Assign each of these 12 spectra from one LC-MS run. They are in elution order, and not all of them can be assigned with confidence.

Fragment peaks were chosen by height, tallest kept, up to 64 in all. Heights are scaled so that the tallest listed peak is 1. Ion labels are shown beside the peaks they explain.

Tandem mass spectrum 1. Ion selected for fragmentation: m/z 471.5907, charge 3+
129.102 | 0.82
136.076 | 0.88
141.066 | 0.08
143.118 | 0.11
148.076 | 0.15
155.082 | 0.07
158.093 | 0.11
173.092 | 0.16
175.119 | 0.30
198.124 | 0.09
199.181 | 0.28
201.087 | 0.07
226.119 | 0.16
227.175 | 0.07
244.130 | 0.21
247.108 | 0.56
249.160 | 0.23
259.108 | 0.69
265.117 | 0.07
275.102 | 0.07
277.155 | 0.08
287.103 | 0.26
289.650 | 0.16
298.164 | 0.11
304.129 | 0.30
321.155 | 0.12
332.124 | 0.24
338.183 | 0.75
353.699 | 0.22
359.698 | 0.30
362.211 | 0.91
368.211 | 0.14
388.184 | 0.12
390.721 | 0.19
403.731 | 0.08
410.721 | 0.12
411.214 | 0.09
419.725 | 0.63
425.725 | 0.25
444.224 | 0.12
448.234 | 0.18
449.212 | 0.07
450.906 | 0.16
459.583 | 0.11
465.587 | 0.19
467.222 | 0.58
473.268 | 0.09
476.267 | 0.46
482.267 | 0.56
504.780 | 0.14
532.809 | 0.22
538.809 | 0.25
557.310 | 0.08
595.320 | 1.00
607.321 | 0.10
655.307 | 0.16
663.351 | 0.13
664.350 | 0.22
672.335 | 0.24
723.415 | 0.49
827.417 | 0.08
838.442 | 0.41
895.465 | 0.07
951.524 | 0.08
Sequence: unassigned

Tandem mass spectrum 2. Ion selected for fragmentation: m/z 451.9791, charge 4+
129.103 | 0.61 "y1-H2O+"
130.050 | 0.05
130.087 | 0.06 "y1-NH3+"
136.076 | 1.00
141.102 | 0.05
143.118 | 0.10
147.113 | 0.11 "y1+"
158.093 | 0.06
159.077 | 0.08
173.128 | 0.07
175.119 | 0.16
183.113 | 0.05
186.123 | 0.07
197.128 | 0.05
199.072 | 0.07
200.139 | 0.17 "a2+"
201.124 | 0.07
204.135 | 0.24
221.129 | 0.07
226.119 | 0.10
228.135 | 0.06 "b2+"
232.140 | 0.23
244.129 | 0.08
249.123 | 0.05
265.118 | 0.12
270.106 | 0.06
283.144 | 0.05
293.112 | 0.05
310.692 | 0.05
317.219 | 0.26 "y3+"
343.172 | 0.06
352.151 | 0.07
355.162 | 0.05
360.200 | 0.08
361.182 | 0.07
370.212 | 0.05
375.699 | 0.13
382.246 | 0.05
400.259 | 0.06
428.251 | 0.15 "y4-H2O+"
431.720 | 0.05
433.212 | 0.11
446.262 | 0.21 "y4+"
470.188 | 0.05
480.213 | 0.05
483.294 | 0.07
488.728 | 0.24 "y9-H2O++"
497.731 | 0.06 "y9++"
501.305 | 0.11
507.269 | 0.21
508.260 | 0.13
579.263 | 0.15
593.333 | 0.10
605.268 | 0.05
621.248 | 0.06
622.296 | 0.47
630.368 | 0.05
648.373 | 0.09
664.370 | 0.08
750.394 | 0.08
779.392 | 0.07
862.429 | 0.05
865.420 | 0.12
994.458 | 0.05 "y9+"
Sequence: NLHVVFTM[Oxidation]NP[Oxidation]SSEGLK - doubtful, 30%

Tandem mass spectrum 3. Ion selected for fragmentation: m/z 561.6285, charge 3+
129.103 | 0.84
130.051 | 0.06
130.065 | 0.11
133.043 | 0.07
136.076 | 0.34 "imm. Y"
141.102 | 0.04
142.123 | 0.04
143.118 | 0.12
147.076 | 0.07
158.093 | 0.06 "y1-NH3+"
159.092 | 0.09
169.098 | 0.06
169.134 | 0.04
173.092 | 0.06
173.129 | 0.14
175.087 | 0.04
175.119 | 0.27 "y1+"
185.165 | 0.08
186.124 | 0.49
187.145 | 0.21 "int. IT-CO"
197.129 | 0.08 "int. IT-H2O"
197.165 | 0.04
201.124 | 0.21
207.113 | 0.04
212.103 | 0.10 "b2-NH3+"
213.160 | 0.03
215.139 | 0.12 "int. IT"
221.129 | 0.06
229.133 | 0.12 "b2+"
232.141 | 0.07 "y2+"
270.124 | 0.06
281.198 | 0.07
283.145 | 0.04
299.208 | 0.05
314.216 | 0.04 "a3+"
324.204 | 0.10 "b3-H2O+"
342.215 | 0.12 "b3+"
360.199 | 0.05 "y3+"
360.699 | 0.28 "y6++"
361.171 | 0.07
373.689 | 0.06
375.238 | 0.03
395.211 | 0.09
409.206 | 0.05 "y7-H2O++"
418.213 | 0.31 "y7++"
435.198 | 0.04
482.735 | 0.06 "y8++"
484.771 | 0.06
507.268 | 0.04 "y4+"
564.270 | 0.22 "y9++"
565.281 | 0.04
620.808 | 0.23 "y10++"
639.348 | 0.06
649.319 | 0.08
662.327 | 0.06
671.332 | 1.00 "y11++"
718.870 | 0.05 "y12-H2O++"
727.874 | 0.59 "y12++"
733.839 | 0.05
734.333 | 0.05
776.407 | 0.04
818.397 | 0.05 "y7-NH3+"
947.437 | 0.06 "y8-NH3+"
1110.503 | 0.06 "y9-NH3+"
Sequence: GK[Carbamyl]ITLYEDRGFQGR - tentative, 60%; [Carbamyl]-GKITLYEDRGFQGR - doubtful, 25%
The site of the modification is ambiguous.

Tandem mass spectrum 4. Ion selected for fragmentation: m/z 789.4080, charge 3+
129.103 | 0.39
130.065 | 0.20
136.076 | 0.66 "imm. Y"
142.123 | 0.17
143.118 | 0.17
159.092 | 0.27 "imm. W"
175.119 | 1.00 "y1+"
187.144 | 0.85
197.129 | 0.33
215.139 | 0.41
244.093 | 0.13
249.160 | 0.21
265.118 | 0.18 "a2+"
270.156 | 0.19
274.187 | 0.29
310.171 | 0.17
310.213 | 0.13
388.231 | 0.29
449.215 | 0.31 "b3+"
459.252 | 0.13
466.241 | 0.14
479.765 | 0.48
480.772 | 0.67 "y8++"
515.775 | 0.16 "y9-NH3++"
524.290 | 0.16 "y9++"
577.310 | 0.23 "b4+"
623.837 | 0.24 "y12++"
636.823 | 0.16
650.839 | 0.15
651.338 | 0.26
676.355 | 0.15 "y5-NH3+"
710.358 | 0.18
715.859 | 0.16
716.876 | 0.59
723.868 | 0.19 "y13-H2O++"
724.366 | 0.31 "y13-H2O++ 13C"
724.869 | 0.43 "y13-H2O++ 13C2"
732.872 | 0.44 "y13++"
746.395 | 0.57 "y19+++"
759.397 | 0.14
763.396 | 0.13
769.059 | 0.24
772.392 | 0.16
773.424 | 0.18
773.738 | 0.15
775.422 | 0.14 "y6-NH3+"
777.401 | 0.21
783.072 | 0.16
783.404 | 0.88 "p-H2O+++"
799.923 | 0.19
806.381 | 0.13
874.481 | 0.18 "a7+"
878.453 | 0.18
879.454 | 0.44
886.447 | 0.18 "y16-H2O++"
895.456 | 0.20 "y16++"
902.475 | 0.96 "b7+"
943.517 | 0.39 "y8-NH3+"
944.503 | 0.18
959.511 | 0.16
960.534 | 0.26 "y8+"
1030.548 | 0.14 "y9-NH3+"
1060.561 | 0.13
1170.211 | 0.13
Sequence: EYRKPIDW[Dioxidation]GAASPAVQSFRR - tentative, 40%

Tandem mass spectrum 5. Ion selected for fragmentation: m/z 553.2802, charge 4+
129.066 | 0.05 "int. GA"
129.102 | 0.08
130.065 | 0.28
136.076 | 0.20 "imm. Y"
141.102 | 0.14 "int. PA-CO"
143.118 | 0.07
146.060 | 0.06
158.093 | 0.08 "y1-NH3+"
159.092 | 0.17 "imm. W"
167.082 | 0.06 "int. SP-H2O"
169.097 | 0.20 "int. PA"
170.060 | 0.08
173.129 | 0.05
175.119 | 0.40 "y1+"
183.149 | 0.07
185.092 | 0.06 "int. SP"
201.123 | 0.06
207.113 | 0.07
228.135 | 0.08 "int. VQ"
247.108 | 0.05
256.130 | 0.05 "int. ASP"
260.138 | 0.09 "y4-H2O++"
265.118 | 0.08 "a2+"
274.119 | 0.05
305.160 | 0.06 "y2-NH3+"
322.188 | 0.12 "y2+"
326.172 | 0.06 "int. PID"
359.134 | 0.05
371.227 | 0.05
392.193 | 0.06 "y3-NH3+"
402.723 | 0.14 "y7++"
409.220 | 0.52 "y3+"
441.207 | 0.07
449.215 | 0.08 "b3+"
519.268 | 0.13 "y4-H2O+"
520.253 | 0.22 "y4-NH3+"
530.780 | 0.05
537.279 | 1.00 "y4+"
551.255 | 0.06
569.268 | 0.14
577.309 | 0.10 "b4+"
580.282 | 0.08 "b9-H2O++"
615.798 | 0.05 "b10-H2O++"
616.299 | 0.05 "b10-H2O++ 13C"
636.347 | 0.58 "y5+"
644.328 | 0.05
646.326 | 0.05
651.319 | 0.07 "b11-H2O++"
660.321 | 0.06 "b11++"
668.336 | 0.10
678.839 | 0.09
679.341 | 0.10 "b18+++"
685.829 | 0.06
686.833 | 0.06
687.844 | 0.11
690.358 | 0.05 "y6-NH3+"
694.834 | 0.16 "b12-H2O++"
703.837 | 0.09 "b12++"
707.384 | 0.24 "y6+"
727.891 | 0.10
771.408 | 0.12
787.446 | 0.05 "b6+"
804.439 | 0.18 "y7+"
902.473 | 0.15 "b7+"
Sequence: EYRKPIDW[Dioxidation]GAASPAVQSFR - leaning, 80%

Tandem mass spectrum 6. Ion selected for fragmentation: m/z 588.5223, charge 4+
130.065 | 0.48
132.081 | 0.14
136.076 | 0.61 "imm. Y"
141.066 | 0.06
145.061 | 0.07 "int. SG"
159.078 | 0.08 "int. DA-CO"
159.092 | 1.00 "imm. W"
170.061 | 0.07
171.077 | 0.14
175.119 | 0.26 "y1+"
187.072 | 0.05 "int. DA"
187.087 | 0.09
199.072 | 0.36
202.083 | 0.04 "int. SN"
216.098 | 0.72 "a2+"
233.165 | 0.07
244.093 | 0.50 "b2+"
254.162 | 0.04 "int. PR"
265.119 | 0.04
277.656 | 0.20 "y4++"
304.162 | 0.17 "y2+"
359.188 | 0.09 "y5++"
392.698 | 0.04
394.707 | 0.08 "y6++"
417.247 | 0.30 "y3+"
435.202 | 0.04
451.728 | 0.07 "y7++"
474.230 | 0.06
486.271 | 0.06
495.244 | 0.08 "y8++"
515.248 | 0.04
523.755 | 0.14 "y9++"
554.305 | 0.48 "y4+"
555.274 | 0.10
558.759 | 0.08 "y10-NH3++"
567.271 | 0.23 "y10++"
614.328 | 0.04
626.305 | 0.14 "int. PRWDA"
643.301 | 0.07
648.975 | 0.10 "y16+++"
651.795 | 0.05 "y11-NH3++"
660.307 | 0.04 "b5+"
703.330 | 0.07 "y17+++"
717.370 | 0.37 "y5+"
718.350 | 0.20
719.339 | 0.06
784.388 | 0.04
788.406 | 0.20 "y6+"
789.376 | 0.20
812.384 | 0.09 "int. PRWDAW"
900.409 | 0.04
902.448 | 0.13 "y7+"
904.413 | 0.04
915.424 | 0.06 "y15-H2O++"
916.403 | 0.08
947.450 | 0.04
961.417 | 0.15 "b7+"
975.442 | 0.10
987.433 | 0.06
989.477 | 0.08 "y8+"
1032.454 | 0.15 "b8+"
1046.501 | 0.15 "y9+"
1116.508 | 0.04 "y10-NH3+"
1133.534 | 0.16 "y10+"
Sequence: [Carbamidomethyl]-GEYPRWDAWSGSNAYHIER - tentative, 50%; GEYPRWD[Carbamidomethyl]AWSGSNAYHIER - doubtful, 10%; GE[Carbamidomethyl]YPRWDAWSGSNAYHIER - doubtful, 10%
The site of the modification is ambiguous.

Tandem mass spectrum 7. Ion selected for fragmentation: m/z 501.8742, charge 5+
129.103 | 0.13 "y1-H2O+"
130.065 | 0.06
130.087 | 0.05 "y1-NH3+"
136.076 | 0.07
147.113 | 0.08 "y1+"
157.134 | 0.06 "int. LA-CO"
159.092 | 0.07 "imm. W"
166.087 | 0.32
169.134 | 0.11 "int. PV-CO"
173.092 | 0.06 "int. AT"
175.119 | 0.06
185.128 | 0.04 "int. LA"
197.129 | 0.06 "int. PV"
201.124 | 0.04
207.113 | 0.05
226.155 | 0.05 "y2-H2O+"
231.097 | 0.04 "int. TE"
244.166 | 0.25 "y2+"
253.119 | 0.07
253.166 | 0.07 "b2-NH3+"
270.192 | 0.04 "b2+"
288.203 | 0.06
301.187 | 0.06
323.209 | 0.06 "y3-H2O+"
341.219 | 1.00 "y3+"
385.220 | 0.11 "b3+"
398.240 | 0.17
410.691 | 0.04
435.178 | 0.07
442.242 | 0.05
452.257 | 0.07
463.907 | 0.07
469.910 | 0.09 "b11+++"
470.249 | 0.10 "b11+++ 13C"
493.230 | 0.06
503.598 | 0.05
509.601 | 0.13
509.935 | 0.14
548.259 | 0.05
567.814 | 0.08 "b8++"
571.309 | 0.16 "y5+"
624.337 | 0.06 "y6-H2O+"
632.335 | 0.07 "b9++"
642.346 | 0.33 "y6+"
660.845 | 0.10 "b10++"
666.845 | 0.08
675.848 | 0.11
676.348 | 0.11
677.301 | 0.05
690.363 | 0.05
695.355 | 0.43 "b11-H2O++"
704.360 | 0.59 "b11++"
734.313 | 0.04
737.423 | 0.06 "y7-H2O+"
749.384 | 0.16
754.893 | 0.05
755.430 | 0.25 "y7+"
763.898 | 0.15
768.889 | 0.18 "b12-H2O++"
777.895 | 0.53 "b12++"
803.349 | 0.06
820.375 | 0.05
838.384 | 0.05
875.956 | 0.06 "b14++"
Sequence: LRDK[Carbamidomethyl]QWHLEGSFPVLATEPPK - doubtful, 35%; LRDKQWH[Carbamidomethyl]LEGSFPVLATEPPK - doubtful, 25%; LRD[Carbamidomethyl]KQWHLEGSFPVLATEPPK - doubtful, 10%
The site of the modification is ambiguous.

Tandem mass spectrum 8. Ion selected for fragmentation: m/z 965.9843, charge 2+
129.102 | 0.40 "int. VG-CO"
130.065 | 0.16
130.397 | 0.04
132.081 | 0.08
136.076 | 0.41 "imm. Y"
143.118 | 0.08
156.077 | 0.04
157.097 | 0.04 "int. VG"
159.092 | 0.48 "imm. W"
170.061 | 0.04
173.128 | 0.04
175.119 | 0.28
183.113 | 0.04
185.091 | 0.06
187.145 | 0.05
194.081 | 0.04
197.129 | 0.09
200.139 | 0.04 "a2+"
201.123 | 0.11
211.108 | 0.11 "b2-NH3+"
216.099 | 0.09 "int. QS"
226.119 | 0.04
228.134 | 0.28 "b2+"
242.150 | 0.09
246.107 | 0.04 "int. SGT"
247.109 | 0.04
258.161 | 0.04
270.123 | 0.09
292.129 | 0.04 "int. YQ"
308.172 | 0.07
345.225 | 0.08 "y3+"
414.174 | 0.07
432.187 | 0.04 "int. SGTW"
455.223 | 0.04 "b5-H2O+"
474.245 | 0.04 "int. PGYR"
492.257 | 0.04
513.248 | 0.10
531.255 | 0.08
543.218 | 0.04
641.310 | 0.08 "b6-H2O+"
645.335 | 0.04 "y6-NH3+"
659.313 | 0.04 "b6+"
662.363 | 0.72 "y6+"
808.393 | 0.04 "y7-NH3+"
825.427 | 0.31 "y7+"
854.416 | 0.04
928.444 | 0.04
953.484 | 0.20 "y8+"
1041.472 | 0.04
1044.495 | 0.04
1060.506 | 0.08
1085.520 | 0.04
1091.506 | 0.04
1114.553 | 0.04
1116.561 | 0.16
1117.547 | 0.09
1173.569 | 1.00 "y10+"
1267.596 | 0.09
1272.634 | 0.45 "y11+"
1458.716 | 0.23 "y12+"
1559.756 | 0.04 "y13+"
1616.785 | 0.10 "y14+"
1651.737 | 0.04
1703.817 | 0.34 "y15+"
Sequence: VQSGTWVGYQYPGYRGL - confident, 99%
Precursor mass error: +8.6 ppm; Residues the ladder does not order: V1-Q2, G8-Y9, P12-Y14, R15-L17

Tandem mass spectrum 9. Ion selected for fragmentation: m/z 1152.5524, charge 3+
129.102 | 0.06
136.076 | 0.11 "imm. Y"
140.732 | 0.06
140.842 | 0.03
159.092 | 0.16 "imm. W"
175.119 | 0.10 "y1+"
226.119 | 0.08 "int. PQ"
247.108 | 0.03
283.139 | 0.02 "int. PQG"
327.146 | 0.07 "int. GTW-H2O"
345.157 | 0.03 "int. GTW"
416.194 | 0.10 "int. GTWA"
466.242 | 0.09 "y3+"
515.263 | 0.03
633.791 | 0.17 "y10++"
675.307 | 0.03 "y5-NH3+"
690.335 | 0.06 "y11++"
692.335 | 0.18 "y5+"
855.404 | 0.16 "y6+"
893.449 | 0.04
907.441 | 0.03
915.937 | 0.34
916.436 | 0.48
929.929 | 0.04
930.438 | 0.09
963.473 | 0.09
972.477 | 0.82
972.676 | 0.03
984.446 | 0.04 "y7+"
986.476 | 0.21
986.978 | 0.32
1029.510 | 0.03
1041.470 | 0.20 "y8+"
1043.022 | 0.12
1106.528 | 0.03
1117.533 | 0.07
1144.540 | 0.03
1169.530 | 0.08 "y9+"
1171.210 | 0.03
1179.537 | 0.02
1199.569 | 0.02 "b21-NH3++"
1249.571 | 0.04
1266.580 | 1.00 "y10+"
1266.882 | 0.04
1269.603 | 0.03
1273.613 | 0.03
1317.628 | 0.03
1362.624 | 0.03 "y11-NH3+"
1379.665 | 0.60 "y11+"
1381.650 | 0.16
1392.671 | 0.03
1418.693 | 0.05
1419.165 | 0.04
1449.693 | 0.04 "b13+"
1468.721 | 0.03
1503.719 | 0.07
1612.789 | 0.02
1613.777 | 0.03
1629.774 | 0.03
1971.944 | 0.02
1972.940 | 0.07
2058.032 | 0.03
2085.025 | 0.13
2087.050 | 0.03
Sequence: GGTWAVYERPNFAGYMYILPQGEYPEYQR - fairly confident, 90%
Precursor mass error: +7.9 ppm; Residues the ladder does not order: G1-A13, G14-I18, P25-E26, Y27-Q28

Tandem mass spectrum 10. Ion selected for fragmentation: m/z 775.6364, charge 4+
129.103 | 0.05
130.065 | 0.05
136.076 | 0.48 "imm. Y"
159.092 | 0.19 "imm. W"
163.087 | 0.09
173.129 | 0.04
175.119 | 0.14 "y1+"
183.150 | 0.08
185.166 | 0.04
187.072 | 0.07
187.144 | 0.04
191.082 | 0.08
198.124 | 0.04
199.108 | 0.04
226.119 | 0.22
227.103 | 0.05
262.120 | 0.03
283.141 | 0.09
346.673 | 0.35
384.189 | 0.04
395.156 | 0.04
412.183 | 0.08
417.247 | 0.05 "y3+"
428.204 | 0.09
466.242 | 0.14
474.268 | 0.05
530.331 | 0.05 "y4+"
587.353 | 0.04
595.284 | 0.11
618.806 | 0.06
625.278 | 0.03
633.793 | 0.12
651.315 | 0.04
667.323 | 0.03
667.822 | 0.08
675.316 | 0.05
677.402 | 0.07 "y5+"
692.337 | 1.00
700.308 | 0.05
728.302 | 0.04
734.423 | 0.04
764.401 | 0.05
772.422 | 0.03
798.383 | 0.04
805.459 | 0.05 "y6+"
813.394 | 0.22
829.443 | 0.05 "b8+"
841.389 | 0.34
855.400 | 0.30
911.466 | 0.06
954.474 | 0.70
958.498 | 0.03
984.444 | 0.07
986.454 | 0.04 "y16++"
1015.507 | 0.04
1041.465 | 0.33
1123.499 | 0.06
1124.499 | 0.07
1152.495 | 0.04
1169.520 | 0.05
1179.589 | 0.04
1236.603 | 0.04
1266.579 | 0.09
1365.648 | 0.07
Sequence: [Carbamidomethyl]-SLKVESGAWIGYEHTSFC[Carbamidomethyl]GQQFILER - doubtful, 15%; SLK[Carbamidomethyl]VESGAWIGYEHTSFC[Carbamidomethyl]GQQFILER - doubtful, 10%; SLKVESGAWIGYEH[Carbamidomethyl]TSFC[Carbamidomethyl]GQQFILER - doubtful, 5%
The site of the modification is ambiguous.

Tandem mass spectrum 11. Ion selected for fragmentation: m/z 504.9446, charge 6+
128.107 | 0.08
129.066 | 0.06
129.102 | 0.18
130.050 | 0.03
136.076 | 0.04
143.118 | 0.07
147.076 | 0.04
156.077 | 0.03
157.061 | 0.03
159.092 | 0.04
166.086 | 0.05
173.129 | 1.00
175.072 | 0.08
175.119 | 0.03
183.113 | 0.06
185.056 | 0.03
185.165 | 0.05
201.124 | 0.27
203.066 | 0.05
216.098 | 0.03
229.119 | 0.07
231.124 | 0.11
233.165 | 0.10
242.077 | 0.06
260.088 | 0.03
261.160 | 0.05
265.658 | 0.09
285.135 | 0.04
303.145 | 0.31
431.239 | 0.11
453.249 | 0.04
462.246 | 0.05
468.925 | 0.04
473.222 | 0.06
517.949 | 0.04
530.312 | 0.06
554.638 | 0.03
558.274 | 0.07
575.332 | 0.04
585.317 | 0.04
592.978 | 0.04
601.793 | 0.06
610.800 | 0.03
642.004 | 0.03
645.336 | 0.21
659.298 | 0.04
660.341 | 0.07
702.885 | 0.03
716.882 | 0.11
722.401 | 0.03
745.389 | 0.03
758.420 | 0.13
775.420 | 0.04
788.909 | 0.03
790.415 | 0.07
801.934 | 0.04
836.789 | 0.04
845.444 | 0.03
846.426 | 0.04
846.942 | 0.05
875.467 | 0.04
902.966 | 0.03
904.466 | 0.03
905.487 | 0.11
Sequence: unidentified

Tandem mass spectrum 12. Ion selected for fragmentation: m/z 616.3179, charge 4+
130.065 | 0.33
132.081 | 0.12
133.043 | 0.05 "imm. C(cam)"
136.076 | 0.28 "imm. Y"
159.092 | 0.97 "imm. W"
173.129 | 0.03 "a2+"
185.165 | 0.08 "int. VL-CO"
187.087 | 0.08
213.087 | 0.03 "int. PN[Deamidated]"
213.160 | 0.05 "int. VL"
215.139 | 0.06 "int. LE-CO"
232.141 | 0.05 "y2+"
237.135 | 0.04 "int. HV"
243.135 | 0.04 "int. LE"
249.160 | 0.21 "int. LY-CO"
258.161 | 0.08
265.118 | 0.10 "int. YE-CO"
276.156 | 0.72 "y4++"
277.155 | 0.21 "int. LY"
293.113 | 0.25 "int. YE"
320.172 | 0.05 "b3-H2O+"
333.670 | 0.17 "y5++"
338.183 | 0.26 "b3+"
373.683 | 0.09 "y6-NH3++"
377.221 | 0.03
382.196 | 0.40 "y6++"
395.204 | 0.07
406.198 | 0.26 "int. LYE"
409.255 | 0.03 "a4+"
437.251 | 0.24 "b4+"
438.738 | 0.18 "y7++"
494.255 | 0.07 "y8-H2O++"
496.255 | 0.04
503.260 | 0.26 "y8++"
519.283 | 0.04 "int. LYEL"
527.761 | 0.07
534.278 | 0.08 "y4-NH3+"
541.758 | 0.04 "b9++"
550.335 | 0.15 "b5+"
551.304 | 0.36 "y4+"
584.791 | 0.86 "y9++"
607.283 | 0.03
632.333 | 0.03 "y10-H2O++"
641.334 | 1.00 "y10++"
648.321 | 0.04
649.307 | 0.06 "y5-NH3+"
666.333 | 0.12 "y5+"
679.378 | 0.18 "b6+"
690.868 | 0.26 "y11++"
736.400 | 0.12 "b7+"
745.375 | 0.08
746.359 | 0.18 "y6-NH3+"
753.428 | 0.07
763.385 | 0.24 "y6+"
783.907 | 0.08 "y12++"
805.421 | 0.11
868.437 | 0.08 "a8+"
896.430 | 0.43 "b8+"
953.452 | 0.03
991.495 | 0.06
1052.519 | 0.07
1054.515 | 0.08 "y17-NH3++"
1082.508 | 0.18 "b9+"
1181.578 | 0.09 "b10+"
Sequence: SLHVLEGC[Carbamidomethyl]WVLYELPN[Deamidated]YRGR - confident, 99%
Precursor mass error: +8.6 ppm; Residues the ladder does not order: S1-H3, Y17-R18, G19-R20

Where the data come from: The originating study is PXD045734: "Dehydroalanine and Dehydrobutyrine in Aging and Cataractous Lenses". Sample species: Homo sapiens. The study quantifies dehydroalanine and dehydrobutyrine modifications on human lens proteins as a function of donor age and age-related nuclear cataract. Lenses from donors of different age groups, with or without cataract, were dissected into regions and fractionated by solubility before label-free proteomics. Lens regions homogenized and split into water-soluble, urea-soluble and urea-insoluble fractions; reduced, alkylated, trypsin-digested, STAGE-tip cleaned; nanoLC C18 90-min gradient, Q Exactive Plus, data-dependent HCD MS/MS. Sample conditions: material: lens fiber cells; extract: urea-insoluble fraction; lens region: outer nucleus. Enzymatic digestion was performed using trypsin. The fragmentation method was HCD.